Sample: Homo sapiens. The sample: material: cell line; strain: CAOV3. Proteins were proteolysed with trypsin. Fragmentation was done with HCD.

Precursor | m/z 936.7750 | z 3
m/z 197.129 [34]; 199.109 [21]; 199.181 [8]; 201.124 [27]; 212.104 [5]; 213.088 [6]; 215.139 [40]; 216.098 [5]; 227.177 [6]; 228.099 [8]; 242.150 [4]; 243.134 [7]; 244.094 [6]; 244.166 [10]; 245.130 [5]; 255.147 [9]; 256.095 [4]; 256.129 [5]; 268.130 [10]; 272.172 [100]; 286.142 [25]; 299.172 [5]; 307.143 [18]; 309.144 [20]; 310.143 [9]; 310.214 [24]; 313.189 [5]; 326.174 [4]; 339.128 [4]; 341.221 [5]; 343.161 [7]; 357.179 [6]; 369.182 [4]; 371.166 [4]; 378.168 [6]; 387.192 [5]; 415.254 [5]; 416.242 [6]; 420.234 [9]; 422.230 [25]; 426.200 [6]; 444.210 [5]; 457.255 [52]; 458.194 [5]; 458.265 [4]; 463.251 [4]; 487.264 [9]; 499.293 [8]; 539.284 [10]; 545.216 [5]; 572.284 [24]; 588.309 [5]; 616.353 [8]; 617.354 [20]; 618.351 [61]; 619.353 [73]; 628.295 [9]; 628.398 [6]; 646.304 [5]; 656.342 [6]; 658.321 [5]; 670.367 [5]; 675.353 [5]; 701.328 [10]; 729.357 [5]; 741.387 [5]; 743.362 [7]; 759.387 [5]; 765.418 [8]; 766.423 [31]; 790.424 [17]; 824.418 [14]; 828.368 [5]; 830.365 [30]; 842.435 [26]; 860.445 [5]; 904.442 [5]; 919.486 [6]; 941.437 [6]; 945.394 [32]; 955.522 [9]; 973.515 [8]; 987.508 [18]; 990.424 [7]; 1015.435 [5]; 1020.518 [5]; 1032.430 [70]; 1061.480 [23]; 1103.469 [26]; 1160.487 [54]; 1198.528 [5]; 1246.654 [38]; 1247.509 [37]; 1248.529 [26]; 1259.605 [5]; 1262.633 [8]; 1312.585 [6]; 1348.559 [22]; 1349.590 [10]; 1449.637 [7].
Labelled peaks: y2 = 272.17 | y4 = 457.26 | y5 = 572.28 | y6 = 701.33 | y7 = 830.37 | y8 = 945.39 | y9 = 1032.43 | y10 = 1103.47 | y11 = 1160.49 | y12 = 1247.51 | y13 = 1348.56 | y14 = 1449.64 | b2 = 215.14 | b4 = 415.25 | b9 = 860.45 | b10 = 973.52 | y2-NH3 = 255.15 | b2-H2O = 197.13 | b3-H2O = 310.21 | b8-H2O = 743.36 | b9-H2O = 842.44 | b10-H2O = 955.52 | IL-CO internal = 199.18 | LS internal = 201.12 | SGA internal = 216.10 | IL internal = 227.18 | LGD internal = 286.14 | LGDT internal = 387.19
Proposed sequence: LTLSGSDSVILGDTTTSGASDEEDGQPR
ID confidence: 99%
Mods: none; Theoretical neutral mass: 2807.2945 Da; Bond coverage: 16 of 27; From protein: Serine incorporator 3 (SERINC3, Q13530); Protein's organism: Homo sapiens